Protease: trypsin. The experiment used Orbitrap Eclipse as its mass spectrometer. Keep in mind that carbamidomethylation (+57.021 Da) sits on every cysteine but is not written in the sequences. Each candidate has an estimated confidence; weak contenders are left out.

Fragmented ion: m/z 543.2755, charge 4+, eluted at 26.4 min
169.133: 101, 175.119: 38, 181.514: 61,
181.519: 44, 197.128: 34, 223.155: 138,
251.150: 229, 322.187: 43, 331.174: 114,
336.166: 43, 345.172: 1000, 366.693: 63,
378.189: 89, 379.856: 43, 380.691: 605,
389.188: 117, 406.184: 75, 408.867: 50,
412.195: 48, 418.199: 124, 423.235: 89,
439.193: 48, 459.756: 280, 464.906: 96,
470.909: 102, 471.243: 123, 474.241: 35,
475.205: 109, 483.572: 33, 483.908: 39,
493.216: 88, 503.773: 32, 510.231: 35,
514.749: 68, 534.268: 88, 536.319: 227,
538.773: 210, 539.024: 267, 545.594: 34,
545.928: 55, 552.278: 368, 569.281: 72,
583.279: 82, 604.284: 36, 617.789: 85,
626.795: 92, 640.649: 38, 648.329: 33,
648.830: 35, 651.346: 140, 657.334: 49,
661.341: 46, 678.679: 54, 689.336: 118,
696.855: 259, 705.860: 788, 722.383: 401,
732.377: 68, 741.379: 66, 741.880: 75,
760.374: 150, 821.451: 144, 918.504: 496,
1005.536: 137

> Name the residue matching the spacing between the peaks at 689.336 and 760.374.
Gap: 71.038 | Match: alanine (A) | Residue mass: 71.037

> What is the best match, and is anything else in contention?
HLATEHAPGGGHSPVADLTFR
Estimated probability: 99%

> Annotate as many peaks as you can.
y1 +R at 175.119, y4 +LTF at 536.319, y5 +D at 651.346, y6 +A at 722.383, y7 +V at 821.451, y8 +P at 918.504, y8(2+) at 459.756, y9 +S at 1005.536, y13(2+) at 657.334, y14(2+) +P at 705.860, y14(3+) at 470.909, y15(2+) +A at 741.379, y19(3+) at 640.649, b2 +HL at 251.150, b3 +A at 322.187, b4 +T at 423.235, b5 +E at 552.278, b6 +H at 689.336, b6(2+) at 345.172, b7 +A at 760.374, b7(2+) at 380.691, b11(2+) at 514.749, b12(2+) +H at 583.279, b12(3+) at 389.188, b13(2+) +S at 626.795, b13(3+) at 418.199, b15(3+) +PV at 483.572, b17(3+) +AD at 545.594, y13-H2O(2+) at 648.329, y14-H2O(2+) at 696.855, y15-H2O(2+) at 732.377, b5-H2O at 534.268, b6-H2O(2+) at 336.166, b13-H2O(2+) at 617.789, a2 at 223.155, a6 at 661.341, precursor-H2O(4+) at 538.773, precursor-NH3(4+) at 539.024, int. PV-CO at 169.133, int. PV at 197.128, int. PGGGH at 406.184, int. ATEH at 439.193, int. PGGGHS at 493.216, y14(3+) M+1 at 471.243, b15(3+) M+1 at 483.908, b17(3+) M+1 at 545.928, y13-H2O(2+) M+1 at 648.830, y15(2+) M+1 at 741.880

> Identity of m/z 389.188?
Identity of m/z 389.188: b12(3+) - the first 12 residues (HLATEHAPGGGH), charge 3+.